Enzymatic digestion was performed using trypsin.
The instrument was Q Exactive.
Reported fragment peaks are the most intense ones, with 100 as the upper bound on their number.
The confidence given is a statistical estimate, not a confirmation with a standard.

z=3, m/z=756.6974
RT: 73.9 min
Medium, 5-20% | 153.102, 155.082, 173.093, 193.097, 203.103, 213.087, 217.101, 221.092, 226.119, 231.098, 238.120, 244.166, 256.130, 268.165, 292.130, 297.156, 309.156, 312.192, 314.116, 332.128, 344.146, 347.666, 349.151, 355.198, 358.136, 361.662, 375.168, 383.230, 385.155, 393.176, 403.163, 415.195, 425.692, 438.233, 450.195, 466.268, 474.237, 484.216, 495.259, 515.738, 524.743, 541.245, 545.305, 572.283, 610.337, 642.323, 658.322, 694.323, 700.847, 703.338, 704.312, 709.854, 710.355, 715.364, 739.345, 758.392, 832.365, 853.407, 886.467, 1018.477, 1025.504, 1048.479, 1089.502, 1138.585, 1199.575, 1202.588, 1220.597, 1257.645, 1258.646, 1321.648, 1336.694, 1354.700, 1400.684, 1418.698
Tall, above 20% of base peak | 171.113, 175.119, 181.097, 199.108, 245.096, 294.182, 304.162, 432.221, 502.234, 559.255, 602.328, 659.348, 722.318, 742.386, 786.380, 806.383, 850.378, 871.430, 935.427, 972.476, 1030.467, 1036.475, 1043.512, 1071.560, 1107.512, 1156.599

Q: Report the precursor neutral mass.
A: 2267.070 Da. Working: subtract the proton mass 1.00728 from the m/z, then multiply by 3.

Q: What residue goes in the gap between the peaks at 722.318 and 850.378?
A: The distance between the peaks is 128.060, which fits the residue mass of glutamine (Q), 128.059.

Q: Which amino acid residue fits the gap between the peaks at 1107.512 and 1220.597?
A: The gap is 113.085, which matches leucine or isoleucine (L/I), residue mass 113.084.

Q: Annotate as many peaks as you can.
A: 175.119 -> y1, 304.162 -> y2, 432.221 -> y3, 545.305 -> y4, 602.328 -> y5, 659.348 -> y6, 806.383 -> y7, 935.427 -> y8, 1036.475 -> y9, 1107.512 -> y10, 1220.597 -> y11, 1321.648 -> y12, 1418.698 -> y13, 709.854 -> y13++, 245.096 -> b2, 332.128 -> b3, 403.163 -> b4, 502.234 -> b5, 559.255 -> b6, 722.318 -> b7, 850.378 -> b8, 1048.479 -> b10, 415.195 -> y3-NH3, 642.323 -> y6-NH3, 742.386 -> y7-CH4SO, 871.430 -> y8-CH4SO, 972.476 -> y9-CH4SO, 1043.512 -> y10-CH4SO, 1089.502 -> y10-H2O, 1156.599 -> y11-CH4SO, 1202.588 -> y11-H2O, 1257.645 -> y12-CH4SO, 1354.700 -> y13-CH4SO, 1400.684 -> y13-H2O, 700.847 -> y13-H2O++, 181.097 -> b2-CH4SO, 314.116 -> b3-H2O, 385.155 -> b4-H2O, 438.233 -> b5-CH4SO, 495.259 -> b6-CH4SO, 541.245 -> b6-H2O, 658.322 -> b7-CH4SO, 704.312 -> b7-H2O, 786.380 -> b8-CH4SO, 832.365 -> b8-H2O, 1030.467 -> b10-H2O, 217.101 -> a2, 375.168 -> a4, 474.237 -> a5, 694.323 -> a7, 155.082 -> internal-AT-H2O, 171.113 -> internal-AV, 173.093 -> internal-AT, 193.097 -> internal-GY-CO, 199.108 -> internal-PT, 203.103 -> internal-TE-CO, 213.087 -> internal-TE-H2O, 221.092 -> internal-GY, 226.119 -> internal-QP, 231.098 -> internal-TE, 238.120 -> internal-PSA-H2O, 256.130 -> internal-PSA, 292.130 -> internal-YQ, 294.182 -> internal-PTL-H2O, 312.192 -> internal-PTL, 349.151 -> internal-GYQ, 355.198 -> internal-PSAV, 383.230 -> internal-PTLA, 710.355 -> y13++ iso1, 1258.646 -> y12-CH4SO iso1

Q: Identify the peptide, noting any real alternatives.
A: M[+15.9949]PSAVGYQPTLATEM[+15.9949]GGLQER
Confidence: 99%
Alternative assignments: none found

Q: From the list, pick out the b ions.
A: b2, b3, b4, b5, b6, b7, b8 and b10.

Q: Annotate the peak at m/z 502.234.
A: The signal at m/z 502.234 corresponds to b5, namely the first 5 residues (MPSAV), charge 1+.